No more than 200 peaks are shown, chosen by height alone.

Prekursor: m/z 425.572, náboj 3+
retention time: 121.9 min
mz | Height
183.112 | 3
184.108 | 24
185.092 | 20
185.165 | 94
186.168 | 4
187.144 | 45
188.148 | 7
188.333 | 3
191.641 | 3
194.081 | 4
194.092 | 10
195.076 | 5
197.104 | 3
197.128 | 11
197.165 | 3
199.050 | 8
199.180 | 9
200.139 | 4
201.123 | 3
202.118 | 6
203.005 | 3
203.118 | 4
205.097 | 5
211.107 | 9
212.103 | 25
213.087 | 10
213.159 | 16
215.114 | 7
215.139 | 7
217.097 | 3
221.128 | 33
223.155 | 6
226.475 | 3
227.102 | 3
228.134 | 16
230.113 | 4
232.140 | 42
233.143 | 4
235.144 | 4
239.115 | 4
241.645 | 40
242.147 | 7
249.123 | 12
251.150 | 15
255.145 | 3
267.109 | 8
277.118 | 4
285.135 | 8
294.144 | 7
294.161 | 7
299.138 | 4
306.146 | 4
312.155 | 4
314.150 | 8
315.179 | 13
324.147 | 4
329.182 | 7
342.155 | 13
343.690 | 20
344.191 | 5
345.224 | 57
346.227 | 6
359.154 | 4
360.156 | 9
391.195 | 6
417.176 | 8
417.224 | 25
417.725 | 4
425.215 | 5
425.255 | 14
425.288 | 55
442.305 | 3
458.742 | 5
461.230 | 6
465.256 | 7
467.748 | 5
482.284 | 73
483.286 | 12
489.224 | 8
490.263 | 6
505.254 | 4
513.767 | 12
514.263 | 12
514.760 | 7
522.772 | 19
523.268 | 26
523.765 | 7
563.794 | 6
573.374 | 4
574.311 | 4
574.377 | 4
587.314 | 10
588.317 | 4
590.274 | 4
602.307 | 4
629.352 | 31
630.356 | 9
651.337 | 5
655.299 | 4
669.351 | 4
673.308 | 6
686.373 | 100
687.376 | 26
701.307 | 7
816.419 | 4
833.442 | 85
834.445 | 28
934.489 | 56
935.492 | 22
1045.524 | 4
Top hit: IVQTFGFHLGR 99%
Modifications: none
Elemental formula: C60H91N17O14
Bonds covered: 8 of 10
Protein match: Phosphoenolpyruvate carboxylase (ppc, Q8KBZ2)
Peak labels: {"232.140": "y2 +GR", "345.224": "y3 +L", "482.284": "y4 +H", "241.645": "y4 2+", "629.352": "y5 +F", "315.179": "y5 2+", "686.373": "y6 +G", "343.690": "y6 2+", "833.442": "y7 +F", "417.224": "y7 2+", "934.489": "y8 +T", "467.748": "y8 2+", "213.159": "b2 +IV", "215.114": "y2-NH3", "465.256": "y4-NH3", "669.351": "y6-NH3", "816.419": "y7-NH3", "458.742": "y8-H2O 2+", "1045.524": "y9-NH3", "522.772": "y9-H2O 2+", "523.268": "y9-NH3 2+", "185.165": "a2", "200.139": "internal VQ-CO", "202.118": "internal QT-CO", "205.097": "internal FG", "212.103": "internal QT-H2O", "221.128": "internal TF-CO", "223.155": "internal HL-CO", "228.134": "internal VQ", "230.113": "internal QT", "249.123": "internal TF", "251.150": "internal HL", "285.135": "internal FH", "306.146": "internal TFG", "329.182": "internal VQT", "342.155": "internal GFH", "489.224": "internal FGFH", "186.168": "a2 13C", "233.143": "y2 13C", "242.147": "y4 2+ 13C", "344.191": "y6 2+ 13C", "346.227": "y3 13C", "417.725": "y7 2+ 13C", "483.286": "y4 13C", "523.765": "y9-NH3 2+ 13C", "630.356": "y5 13C", "687.376": "y6 13C", "834.445": "y7 13C", "935.492": "y8 13C"}

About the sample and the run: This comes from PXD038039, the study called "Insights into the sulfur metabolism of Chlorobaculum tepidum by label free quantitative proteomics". This sample is of Chlorobaculum tepidum TLS origin. The sample: material: whole cell lysate; time: 40 hours post incubation. Enzymatic digestion was performed using trypsin. Tandem mass spectra were obtained by HCD.